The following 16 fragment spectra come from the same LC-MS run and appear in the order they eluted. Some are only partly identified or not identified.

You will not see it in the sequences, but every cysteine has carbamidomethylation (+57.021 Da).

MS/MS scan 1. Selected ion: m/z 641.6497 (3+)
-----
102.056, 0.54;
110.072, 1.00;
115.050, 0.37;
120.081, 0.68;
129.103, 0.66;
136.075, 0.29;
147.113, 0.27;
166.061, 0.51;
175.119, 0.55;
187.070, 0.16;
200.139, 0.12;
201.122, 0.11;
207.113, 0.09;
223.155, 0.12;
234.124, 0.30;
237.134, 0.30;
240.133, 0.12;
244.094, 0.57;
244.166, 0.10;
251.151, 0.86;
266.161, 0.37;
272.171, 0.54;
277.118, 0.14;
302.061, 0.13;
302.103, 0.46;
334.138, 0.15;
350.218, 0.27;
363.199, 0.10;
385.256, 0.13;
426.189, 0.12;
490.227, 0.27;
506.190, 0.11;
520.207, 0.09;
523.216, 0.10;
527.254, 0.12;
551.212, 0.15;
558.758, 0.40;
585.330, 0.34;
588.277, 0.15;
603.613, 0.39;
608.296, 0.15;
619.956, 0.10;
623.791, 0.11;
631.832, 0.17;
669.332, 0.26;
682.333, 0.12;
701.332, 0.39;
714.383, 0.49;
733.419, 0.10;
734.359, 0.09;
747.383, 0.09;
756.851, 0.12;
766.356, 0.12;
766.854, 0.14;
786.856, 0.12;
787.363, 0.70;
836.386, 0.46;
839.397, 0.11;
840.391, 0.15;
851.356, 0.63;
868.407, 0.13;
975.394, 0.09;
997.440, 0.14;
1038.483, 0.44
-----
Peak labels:
102.056	imm. E
110.072	imm. H
120.081	imm. F
136.075	imm. Y
175.119	y1
223.155	a2
251.151	b2
350.218	b3
588.277	y10++
603.613	y15+++
623.791	y11++
747.383	b6
786.856	y13++
787.363	y13++ 13C
836.386	y14++
1038.483	y9
Proposed peptides:
- IHVYYAHGEDNTTFVR isolated at M+1 [likely]

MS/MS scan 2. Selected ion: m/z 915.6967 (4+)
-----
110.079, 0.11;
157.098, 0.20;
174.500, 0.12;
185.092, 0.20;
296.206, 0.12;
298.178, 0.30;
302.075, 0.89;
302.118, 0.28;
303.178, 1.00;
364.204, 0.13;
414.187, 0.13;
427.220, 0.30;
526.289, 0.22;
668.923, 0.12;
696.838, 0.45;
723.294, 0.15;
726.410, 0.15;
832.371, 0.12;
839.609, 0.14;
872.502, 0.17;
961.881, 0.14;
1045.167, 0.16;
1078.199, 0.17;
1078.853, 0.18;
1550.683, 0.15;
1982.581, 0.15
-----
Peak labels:
157.098	a2
185.092	b2
298.178	b3
303.178	y2
427.220	b4
526.289	b5
Proposed peptides:
- SPLEVSSEGLSTEPDNKDVESIESTSPKPSLDQR isolated at M+2 [possible]

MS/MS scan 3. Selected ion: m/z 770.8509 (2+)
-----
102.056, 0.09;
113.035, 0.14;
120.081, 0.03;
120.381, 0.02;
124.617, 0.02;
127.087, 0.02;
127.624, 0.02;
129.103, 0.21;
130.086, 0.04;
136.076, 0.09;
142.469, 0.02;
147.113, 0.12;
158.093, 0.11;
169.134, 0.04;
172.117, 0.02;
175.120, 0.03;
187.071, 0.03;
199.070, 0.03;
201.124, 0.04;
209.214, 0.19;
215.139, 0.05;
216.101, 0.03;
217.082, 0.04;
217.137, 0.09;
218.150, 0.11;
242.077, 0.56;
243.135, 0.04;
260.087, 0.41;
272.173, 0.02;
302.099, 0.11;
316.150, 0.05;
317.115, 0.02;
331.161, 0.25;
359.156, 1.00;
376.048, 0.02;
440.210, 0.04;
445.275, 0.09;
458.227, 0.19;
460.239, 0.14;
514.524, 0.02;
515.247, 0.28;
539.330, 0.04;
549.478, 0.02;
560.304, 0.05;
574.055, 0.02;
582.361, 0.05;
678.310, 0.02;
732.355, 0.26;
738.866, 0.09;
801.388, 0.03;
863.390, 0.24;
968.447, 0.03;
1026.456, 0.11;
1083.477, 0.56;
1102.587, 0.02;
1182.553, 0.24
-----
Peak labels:
102.056	imm. E
129.103	y1-H2O
130.086	y1-NH3
136.076	imm. Y
147.113	y1
201.124	y2-NH3
218.150	y2
242.077	b2-H2O
260.087	b2
331.161	a3
359.156	b3
440.210	b4-H2O
445.275	y4
458.227	b4
515.247	b5
560.304	y5
678.310	b6
732.355	y7
863.390	y8
1026.456	y9
1083.477	y10
1182.553	y11
Proposed peptides:
- [+43.0058]-SEVVGYMGDDNLAK [probable]
Elemental formula: C64H101N17O25S
Precursor mass error: -0.2 ppm
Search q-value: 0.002

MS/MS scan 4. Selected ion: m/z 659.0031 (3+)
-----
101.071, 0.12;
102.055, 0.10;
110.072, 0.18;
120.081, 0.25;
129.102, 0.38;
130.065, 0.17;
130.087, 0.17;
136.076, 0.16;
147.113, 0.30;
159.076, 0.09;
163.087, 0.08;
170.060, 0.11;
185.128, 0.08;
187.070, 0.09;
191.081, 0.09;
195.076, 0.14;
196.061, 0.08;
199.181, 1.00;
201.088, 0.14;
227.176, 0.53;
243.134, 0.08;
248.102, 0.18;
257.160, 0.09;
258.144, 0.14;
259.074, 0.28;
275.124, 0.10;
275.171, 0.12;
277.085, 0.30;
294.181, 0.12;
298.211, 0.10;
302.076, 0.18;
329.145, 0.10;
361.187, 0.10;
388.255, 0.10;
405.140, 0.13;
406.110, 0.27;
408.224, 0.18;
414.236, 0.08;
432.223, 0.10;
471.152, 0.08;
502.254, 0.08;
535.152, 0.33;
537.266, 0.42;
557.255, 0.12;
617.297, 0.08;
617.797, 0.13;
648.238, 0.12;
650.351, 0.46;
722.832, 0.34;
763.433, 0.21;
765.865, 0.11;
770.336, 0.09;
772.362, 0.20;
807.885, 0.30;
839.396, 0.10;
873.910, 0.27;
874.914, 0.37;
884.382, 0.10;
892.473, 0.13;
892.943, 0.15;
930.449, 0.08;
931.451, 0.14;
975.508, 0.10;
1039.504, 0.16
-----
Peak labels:
101.071	imm. Q
102.055	imm. E
110.072	imm. H
129.102	y1-H2O
130.087	y1-NH3
136.076	imm. Y
147.113	y1
199.181	a2
227.176	b2
257.160	y2-H2O
258.144	y2-NH3
275.171	y2
298.211	b3
329.145	int. AEQ
388.255	y3
765.865	y12-H2O++
839.396	y13++
874.914	y14++
931.451	y15++
Proposed peptides:
- ILAEQW[+31.9898]SHQGIEYLQK [unlikely]

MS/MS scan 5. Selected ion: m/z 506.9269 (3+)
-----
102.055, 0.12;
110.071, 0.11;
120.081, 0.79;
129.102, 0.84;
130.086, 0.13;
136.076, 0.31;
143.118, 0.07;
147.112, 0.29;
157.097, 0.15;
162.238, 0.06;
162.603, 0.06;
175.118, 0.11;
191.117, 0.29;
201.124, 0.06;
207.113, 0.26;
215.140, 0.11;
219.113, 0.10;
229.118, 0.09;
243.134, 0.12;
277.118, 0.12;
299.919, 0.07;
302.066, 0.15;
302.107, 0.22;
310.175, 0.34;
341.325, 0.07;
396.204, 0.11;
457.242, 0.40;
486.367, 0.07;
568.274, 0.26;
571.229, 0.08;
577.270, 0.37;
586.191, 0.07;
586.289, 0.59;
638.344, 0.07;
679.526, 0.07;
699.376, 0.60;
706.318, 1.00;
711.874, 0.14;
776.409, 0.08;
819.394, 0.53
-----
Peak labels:
102.055	imm. E
120.081	imm. F
129.102	y1-H2O
130.086	y1-NH3
136.076	imm. Y
147.112	y1
207.113	a2
215.140	int. EL-CO
243.134	int. EL
277.118	int. EF
310.175	y2
457.242	y3
568.274	y4-H2O
577.270	b5
586.289	y4
699.376	y5
706.318	b6
819.394	b7
Proposed peptides:
- SFRADELIEFYK isolated at M+1 [confident]
Elemental formula: C71H104N16O21
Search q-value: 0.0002

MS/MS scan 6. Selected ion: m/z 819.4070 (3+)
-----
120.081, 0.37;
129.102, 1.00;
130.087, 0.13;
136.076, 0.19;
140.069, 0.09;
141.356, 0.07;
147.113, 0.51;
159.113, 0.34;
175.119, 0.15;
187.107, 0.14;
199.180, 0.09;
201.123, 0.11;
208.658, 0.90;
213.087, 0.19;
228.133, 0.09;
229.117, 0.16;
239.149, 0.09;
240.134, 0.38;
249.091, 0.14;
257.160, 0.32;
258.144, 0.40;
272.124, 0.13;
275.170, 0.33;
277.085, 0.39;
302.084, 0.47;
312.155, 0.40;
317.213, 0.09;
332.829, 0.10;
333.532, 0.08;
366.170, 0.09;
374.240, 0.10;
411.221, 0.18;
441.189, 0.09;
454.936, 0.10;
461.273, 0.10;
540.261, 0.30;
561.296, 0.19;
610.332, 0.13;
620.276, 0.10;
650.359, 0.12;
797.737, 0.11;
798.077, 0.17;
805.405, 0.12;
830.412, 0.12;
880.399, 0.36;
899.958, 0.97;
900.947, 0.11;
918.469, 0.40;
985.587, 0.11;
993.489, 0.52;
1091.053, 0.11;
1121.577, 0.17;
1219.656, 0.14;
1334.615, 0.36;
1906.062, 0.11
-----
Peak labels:
120.081	imm. F
129.102	y1-H2O
130.087	y1-NH3
147.113	y1
213.087	b2-CH4SO
249.091	a2
257.160	y2-H2O
258.144	y2-NH3
275.170	y2
277.085	b2
374.240	y3
561.296	y9++
620.276	b5
650.359	y5
797.737	parent-CH4SO+++
798.077	parent-CH4SO+++ 13C
830.412	b7
880.399	y7
918.469	y15++
993.489	y8
1121.577	y9
1334.615	b11
Proposed peptides:
- M[+15.9949]ESQKPIFDLEKLDDEFVQK isolated at M+1 [confident]
Elemental formula: C109H171N25O37S
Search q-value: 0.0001

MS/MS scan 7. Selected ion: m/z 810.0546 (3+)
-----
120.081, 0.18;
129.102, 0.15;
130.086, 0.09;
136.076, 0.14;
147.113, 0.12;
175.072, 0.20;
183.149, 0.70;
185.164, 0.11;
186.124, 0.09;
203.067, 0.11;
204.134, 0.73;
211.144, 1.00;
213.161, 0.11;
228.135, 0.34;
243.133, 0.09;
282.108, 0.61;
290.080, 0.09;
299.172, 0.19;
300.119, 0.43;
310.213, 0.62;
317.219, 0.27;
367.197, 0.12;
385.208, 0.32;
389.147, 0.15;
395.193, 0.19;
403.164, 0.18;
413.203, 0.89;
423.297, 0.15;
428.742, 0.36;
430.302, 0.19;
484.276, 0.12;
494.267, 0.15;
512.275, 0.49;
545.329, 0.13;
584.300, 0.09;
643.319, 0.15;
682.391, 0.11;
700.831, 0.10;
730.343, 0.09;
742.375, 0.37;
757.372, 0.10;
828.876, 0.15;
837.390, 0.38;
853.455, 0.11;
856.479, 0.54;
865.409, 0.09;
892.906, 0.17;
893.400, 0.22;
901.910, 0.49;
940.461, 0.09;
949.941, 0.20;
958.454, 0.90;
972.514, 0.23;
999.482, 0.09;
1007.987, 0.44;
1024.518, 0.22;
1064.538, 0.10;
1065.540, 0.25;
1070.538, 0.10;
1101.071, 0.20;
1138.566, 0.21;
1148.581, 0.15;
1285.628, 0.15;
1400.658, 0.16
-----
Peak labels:
120.081	imm. F
129.102	y1-H2O
130.086	y1-NH3
147.113	y1
175.072	a2
183.149	int. PL-CO
185.164	int. LV-CO
186.124	y2-H2O
203.067	b2
204.134	y2
211.144	int. PL
213.161	int. LV
243.133	int. IE
282.108	b3-H2O
290.080	int. EC
300.119	b3
310.213	int. PLV
317.219	y3
385.208	a4
389.147	int. CLD
395.193	b4-H2O
403.164	int. IEC
413.203	b4
423.297	int. PLVI
430.302	y4
484.276	a5
494.267	b5-H2O
512.275	b5
545.329	y5
643.319	y12++
682.391	y6
700.831	y13++
742.375	y20+++
757.372	y14++
828.876	y15-NH3++
837.390	y15++
853.455	y8
892.906	y16-H2O++
893.400	y16-NH3++
901.910	y16++
949.941	y17-NH3++
958.454	y17++
999.482	y18-NH3++
1007.987	y18++
1024.518	y10
1064.538	y19++
1138.566	y11
1285.628	y12
1400.658	y13
Proposed peptides:
- DSPLVIECLDFNGNGNHDLIGK isolated at M+1 [confident]
Elemental formula: C104H163N29O36S
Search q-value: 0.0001

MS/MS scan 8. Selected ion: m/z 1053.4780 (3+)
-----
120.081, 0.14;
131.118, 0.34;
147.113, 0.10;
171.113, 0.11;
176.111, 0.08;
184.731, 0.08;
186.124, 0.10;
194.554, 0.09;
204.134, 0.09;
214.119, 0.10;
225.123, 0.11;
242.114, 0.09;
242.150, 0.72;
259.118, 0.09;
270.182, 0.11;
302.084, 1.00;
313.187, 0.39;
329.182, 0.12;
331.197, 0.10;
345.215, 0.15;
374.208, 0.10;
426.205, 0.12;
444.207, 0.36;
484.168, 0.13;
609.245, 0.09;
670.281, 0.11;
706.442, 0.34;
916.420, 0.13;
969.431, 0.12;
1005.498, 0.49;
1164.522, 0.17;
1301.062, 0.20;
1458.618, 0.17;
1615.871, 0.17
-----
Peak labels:
120.081	imm. F
147.113	y1
225.123	b2-NH3
242.150	b2
329.182	b3
426.205	b4-H2O
444.207	b4
969.431	y16++
1164.522	y19++
1301.062	y21++
1458.618	y24++
Proposed peptides:
- IQSDICINEFAEQLSCCSNSHLEFQK isolated at M+1 [probable]
Elemental formula: C132H205N37O47S3
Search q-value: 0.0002

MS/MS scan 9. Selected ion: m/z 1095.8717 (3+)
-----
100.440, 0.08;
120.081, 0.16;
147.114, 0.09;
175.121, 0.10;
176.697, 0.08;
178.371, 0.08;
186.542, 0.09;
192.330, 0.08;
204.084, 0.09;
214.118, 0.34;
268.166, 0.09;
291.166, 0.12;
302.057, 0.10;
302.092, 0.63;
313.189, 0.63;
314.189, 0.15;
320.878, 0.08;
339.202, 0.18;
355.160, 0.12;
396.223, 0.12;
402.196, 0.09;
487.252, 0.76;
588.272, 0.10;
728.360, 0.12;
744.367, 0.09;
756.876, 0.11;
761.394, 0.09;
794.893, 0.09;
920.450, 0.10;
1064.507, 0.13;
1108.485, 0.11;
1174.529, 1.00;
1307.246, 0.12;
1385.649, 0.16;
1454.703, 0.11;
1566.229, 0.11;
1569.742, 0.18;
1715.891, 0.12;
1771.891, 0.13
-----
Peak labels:
120.081	imm. F
147.114	y1
268.166	int. IGP
291.166	y3
339.202	int. PLQ
396.223	int. GPLQ
402.196	y4-NH3
756.876	y14++
761.394	y7
1174.529	y11
1454.703	b14
1569.742	y15
1771.891	b17
Proposed peptides:
- LDAAGRPDESLTLDFIGPLQPNSDENVQSGK isolated at M+2 [possible]

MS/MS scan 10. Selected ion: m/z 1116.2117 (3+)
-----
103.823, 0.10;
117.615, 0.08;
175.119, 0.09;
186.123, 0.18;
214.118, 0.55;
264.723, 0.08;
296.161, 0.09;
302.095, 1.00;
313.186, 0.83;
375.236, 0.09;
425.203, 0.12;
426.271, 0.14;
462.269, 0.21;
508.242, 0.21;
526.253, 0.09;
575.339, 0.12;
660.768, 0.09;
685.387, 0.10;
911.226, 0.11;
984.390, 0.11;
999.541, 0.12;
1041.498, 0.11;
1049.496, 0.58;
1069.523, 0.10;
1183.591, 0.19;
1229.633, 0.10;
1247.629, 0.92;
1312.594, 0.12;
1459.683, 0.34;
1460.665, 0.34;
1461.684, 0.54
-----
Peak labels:
175.119	y1
296.161	int. PPT
375.236	y3
425.203	int. PPTE
462.269	y4
526.253	y9-H2O++
685.387	b6
999.541	b9
1049.496	y18++
1069.523	y9
1229.633	b11-H2O
1247.629	b11
1312.594	y11
1459.683	y12
Proposed peptides:
- KLESVQSNITM[+15.9949]PPTETIFENSYEDLSLSR isolated at M+2 [probable]
Elemental formula: C144H230N36O53S
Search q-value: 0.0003

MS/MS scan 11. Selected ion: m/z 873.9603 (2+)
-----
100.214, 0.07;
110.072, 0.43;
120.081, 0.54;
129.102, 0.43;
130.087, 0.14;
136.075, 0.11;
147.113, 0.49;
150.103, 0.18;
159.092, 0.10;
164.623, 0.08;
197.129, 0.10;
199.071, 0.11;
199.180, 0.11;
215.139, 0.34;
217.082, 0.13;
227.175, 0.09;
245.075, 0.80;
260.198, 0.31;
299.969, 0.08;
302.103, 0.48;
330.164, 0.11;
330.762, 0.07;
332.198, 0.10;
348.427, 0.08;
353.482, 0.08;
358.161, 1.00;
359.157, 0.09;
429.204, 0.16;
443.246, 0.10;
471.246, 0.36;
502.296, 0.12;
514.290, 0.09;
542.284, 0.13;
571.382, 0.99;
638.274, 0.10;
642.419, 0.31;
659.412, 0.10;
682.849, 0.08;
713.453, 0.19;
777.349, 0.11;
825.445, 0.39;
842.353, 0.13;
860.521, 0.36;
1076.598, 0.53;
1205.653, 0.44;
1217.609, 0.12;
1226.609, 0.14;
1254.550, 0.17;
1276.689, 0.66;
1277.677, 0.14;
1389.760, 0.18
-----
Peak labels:
120.081	imm. F
129.102	y1-H2O
130.087	y1-NH3
147.113	y1
197.129	int. TI-H2O
199.180	int. IL-CO
215.139	int. TI
217.082	a2
227.175	int. IL
245.075	b2
260.198	y2
330.164	a3
358.161	b3
471.246	b4
514.290	a5
542.284	b5
571.382	y5
642.419	y6
713.453	y7
860.521	y8
1076.598	y10
1205.653	y11
1276.689	y12
1389.760	y13
Proposed peptides:
- N[+0.9840]EILAESEFAAPTIIK [confident]
Elemental formula: C79H127N17O27
Precursor mass error: -1.5 ppm
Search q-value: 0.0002

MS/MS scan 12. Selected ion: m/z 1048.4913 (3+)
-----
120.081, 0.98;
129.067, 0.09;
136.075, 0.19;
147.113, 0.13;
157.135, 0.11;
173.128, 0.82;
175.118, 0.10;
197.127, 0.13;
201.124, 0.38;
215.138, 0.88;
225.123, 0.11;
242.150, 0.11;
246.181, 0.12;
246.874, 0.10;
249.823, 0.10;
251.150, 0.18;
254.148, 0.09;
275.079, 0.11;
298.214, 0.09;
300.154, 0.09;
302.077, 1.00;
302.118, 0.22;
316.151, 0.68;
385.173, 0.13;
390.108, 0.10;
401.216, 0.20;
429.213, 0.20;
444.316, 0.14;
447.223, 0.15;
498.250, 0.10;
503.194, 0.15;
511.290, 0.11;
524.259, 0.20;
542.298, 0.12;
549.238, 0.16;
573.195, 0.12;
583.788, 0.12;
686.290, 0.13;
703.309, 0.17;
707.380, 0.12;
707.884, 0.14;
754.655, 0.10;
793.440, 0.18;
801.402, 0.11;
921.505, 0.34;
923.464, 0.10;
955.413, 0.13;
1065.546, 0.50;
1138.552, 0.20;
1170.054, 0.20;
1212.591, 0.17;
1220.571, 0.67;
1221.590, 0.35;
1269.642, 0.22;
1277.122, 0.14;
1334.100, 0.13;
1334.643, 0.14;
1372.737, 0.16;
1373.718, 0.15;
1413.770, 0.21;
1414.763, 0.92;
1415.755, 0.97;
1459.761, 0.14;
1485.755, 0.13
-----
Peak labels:
120.081	imm. F
147.113	y1
173.128	y3++
201.124	b2
246.181	y2
298.214	int. VVV
316.151	b3
390.108	int. DCN
444.316	y4
503.194	int. LDCN
573.195	b5-NH3
686.290	b6-NH3
703.309	b6
793.440	y7
921.505	y9
923.464	y18-H2O++
1065.546	y11
1170.054	y22++
1220.571	y23++
1269.642	y13
1277.122	y24++
Proposed peptides:
- SLDCNLTSLCDHIQSEGFGSGAFSDVVVK isolated at M+1 [probable]
Elemental formula: C133H208N36O48S2
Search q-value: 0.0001

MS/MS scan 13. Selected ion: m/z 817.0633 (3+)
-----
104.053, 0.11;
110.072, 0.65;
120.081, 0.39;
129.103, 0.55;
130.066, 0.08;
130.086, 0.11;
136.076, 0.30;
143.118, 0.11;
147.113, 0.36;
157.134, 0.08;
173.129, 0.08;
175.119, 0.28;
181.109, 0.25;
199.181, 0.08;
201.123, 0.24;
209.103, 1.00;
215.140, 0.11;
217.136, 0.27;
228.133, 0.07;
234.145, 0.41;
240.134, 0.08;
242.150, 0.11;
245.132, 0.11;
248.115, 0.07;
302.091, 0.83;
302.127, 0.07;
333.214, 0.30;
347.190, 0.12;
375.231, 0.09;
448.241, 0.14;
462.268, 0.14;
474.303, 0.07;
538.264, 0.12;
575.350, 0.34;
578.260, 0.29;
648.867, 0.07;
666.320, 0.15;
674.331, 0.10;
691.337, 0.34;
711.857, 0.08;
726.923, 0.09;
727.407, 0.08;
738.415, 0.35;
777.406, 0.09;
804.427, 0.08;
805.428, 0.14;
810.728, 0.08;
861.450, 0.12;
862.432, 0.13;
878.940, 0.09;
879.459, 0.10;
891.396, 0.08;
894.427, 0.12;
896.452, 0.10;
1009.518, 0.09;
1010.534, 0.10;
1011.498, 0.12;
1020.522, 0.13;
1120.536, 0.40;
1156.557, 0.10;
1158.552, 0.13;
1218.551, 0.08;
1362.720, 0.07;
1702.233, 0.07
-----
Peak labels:
104.053	imm. M
110.072	imm. H
129.103	y1-H2O
130.086	y1-NH3
147.113	y1
181.109	a2
209.103	b2
234.145	y2
333.214	y3
448.241	y4
538.264	b5
666.320	b6
711.857	y12++
894.427	b8
Proposed peptides:
- HASIEQIDMCEIDKMVVDVSK isolated at M+2 [confident]
Elemental formula: C102H171N27O36S3
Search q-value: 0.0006

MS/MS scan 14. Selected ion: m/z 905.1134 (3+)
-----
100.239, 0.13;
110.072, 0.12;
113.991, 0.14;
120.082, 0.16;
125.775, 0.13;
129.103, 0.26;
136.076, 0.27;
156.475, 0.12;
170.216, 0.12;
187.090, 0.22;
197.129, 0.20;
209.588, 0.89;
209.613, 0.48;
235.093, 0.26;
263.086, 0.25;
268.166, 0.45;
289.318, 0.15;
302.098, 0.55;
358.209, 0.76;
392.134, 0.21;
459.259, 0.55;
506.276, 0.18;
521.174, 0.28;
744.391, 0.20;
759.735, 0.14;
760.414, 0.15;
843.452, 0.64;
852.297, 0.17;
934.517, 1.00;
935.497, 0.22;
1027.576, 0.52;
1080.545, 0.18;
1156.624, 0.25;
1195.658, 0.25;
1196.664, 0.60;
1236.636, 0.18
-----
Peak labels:
120.082	imm. F
136.076	imm. Y
506.276	y4
934.517	y8
1080.545	b9
1236.636	b11
Proposed peptides:
- KTFYTQDPVVGYTDYPFLAPFSR isolated at M+1 [possible]

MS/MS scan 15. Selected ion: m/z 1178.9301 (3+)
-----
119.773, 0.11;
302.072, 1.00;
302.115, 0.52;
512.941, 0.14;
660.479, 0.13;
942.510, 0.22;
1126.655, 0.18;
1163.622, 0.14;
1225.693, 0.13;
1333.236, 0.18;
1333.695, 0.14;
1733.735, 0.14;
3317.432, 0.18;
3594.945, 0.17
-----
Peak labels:
942.510	y8
1126.655	y10
1225.693	y11
1333.695	y25++
Proposed peptides:
- LGMGTNMYPSSALLGQN[+0.9840]KDESIVALPVDELIEK isolated at M+1 [unlikely]
- LGMGTN[+0.9840]MYPSSALLGQNKDESIVALPVDELIEK isolated at M+1 [unlikely]
- LGMGTNMYPSSALLGQ[+0.9840]NKDESIVALPVDELIEK isolated at M+1 [unlikely]
- LGMGTNMYPSSALLGQNKDESIVALPVDELIEK isolated at M+2 [unlikely]
The 1 Da shift has two readings: isotope or deamidation.

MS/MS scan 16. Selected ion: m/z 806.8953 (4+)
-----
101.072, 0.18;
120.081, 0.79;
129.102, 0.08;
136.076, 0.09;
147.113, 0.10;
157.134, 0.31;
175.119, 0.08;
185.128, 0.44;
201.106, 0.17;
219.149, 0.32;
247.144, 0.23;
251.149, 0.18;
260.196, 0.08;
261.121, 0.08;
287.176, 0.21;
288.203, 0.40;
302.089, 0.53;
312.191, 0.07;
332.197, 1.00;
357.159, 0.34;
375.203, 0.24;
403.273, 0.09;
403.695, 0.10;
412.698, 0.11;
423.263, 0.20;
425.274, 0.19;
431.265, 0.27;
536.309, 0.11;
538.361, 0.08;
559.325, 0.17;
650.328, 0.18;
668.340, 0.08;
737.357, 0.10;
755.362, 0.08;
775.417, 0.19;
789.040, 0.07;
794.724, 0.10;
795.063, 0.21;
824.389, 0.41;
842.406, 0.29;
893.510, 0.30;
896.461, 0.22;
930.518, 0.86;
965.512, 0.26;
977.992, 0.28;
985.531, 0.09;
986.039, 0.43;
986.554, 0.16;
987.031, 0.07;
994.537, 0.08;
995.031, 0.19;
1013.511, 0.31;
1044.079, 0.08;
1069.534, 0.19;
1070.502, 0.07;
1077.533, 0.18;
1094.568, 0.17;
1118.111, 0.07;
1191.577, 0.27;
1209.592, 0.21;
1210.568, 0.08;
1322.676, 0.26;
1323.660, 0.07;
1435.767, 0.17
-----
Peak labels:
101.072	imm. Q
129.102	y1-H2O
136.076	imm. Y
147.113	y1
251.149	b2
260.196	y2
357.159	int. PMQ
412.698	b8-H2O++
423.263	y3
650.328	b6-H2O
668.340	b6
737.357	b7-H2O
755.362	b7
775.417	y13++
794.724	y20+++
795.063	y20+++ 13C
824.389	b8-H2O
842.406	b8
896.461	y15++
977.992	y16++
1013.511	y17++
1070.502	b10
1077.533	y18++
1191.577	y20++
Proposed peptides:
- IHTTSQSSPMQAYNQAINDLDKELDYLK isolated at M+1 [probable]
Elemental formula: C139H219N37O49S
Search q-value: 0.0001

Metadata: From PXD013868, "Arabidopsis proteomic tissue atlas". The sample was taken from Arabidopsis thaliana. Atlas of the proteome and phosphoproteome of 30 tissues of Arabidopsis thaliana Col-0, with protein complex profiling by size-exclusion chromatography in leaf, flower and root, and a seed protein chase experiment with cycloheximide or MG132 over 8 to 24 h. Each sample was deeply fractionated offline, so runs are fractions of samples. Conditions of this sample: strain: Columbia-0; genotype: wild type. Protein digestion was performed with trypsin. Note that the data were acquired on Q Exactive HF with HCD fragmentation.